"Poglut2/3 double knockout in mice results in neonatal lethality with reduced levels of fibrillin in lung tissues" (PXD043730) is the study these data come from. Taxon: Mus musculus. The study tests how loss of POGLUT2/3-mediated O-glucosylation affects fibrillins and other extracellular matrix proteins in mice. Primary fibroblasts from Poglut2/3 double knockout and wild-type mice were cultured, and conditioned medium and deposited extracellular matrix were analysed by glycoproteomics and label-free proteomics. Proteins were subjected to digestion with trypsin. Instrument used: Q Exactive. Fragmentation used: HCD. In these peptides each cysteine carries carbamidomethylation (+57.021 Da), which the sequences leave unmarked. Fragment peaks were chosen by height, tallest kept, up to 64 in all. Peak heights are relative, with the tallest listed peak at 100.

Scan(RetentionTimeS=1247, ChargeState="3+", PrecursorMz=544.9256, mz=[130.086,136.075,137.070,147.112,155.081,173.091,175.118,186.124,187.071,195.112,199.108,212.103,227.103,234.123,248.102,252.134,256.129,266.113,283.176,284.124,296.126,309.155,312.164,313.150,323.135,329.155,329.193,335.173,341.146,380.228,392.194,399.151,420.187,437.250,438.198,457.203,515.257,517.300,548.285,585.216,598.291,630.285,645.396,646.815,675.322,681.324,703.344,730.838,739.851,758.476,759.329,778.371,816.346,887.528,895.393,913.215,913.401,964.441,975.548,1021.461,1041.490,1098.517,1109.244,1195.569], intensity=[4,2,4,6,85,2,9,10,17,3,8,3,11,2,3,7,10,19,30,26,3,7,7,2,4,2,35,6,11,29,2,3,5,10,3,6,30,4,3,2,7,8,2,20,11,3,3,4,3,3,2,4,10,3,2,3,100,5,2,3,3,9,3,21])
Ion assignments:
- 175.118: y1
- 329.193: y3
- 515.257: y5
- 630.285: y6
- 759.329: y7
- 816.346: y8
- 913.401: y9
- 457.203: y9^2
- 1041.490: y10
- 1098.517: y11
- 1195.569: y12
- 598.291: y12^2
- 646.815: y13^2
- 675.322: y14^2
- 739.851: y15^2
- 155.081: b2
- 284.124: b3
- 341.146: b4
- 438.198: b5
- 312.164: y3-17
- 895.393: y9-18
- 730.838: y15-18^2
- 137.070: b2-18
- 266.113: b3-18
- 323.135: b4-18
- 420.187: b5-18
- 703.344: b8-17
- 256.129: a3
- 313.150: a4
- 186.124: internal-GK
- 187.071: internal-EG
- 195.112: internal-PP
- 199.108: internal-PE-28
- 227.103: internal-PE
- 252.134: internal-GPP
- 283.176: internal-PGK
- 309.155: internal-GPPG
- 380.228: internal-PPGK
- 399.151: internal-PGED
- 437.250: internal-PGKPG
- 585.216: internal-PGEDGE
Matches:
- GPEGPPGKPGEDGEPGR (confidence 0.99)
Monoisotopic mass: 1631.7540 Da; Bond coverage: 13 of 16; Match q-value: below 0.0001; Species: Mus musculus; Order not fixed by the main ion series: G1-P2, G13-E14, P15-G16